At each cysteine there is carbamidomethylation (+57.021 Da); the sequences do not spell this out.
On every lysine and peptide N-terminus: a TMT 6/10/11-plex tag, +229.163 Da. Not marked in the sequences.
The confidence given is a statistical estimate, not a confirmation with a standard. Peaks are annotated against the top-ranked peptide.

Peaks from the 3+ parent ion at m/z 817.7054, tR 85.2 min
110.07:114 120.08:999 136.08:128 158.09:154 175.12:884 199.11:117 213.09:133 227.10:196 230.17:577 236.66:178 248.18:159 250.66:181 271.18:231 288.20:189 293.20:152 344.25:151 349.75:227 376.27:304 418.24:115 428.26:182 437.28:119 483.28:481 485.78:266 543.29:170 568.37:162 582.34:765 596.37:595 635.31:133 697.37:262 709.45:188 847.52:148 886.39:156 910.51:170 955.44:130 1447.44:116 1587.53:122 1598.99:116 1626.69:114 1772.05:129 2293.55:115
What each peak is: 175.12: y1 +R, 288.20: y2 +L, 582.34: y4 +FF, 697.37: y5 +D, 955.44: y7 +EE, 250.66: b2++ +RN, 428.26: b5++ +LLE, 485.78: b6++ +D, 543.29: b7++ +D, 158.09: y1-NH3, 271.18: y2-NH3, 418.24: y3-NH3, 483.28: b2-NH3, 596.37: b3-NH3, 709.45: b4-NH3, 635.31: b9-H3PO4++, 886.39: b13-H3PO4++, 120.08: imm F, 230.17: cleaved tag
Top hit: RNLLEDDS(ph)DEEEDFFLR (0.99)
Formula: C99[13C]4H157N25[15N]O41P
Calculated monoisotopic mass: 2450.0842 Da
Error: +4.2 ppm
Matched intensity: 68%
From protein: Vesicle-associated membrane protein 4 (VAMP4, O75379)
Species: Homo sapiens

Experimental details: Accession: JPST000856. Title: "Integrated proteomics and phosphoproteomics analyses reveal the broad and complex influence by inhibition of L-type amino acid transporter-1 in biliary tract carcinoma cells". The sample originates from Homo sapiens. Experimental condition: strain: KKU-100; material: biliary tract cancer cells; extract: IMAC phosphopeptide enrichment. Protease for the digest: trypsin. Measurements were performed with Q Exactive as the instrument.